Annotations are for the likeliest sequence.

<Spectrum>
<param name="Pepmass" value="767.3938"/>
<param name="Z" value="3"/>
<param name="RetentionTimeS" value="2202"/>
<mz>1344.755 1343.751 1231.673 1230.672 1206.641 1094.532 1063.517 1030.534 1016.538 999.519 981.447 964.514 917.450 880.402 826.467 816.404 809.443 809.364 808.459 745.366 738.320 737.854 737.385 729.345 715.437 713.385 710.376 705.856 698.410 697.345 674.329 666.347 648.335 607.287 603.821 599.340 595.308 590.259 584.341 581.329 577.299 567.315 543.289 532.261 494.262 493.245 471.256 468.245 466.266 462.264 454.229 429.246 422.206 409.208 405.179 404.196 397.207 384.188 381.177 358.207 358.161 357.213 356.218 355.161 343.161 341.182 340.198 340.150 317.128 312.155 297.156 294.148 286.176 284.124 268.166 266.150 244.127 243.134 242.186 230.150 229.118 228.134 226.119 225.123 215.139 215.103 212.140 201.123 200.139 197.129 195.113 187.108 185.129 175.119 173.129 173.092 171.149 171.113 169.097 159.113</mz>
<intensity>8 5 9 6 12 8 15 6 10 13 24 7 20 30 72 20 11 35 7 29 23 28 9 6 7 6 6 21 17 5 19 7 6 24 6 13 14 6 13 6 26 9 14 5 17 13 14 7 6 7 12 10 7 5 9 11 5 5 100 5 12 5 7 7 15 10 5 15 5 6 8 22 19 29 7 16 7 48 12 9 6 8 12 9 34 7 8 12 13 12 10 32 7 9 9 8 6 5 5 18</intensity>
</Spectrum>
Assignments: 215.139 = a2, 225.123 = b2-H2O, 226.119 = TAA-H2O internal, 230.150 = y2-CH4SO, 243.134 = b2, 244.127 = TAA internal, 266.150 = PPA internal, 268.166 = LTA-H2O internal, 284.124 = PAD internal, 286.176 = LTA internal, 294.148 = y2, 317.128 = AMN internal, 343.161 = DVQ internal, 356.218 = b3, 357.213 = IKD internal, 358.207 = y3-CH4SO, 381.177 = PPAD internal, 397.207 = PADL internal, 404.196 = y3-H2O, 422.206 = y3, 429.246 = y4-CH4SO, 462.264 = b8^2+, 471.256 = KDVQ internal, 493.245 = y4, 494.262 = PPADL internal, 543.289 = y5-CH4SO, 581.329 = b5-H2O, 590.259 = y5-NH3, 595.308 = b11-NH3^2+, 599.340 = b5, 603.821 = b11^2+, 607.287 = y5, 674.329 = y6-CH4SO, 698.410 = b6, 705.856 = y14-CH4SO^2+, 729.345 = y14-NH3^2+, 737.854 = y14^2+, 738.320 = y6, 745.366 = y7-CH4SO, 808.459 = b7-H2O, 809.364 = y7, 809.443 = b7-NH3, 816.404 = y8-CH4SO, 826.467 = b7, 880.402 = y8, 917.450 = y9-CH4SO, 981.447 = y9, 1030.534 = y10-CH4SO, 1094.532 = y10, 1206.641 = b11
Best hit: IEIKDVQPPADLTAAMNAQM[Oxidation]K
Chance of being right: 99%
Modified residues: oxidation on M20
Molecular formula: C98H166N26O33S2
Calculated monoisotopic mass: 2299.1552 Da
Mass error: +1.9 ppm
Bond coverage: 15 of 20
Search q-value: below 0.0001

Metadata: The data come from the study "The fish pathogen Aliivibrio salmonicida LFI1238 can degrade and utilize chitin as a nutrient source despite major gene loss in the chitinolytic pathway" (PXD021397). The sample material stems from Aliivibrio salmonicida LFI1238. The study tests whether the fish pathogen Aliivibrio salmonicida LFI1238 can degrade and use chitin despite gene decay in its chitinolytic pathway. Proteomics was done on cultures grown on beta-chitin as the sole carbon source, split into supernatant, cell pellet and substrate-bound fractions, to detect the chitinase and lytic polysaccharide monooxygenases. Experimental condition: strain: LFI1238; medium: minimal medium with 1% beta-chitin as sole carbon source; time: mid-exponential phase. The protease used was trypsin. Tandem mass spectra were obtained on Q Exactive by means of HCD fragmentation.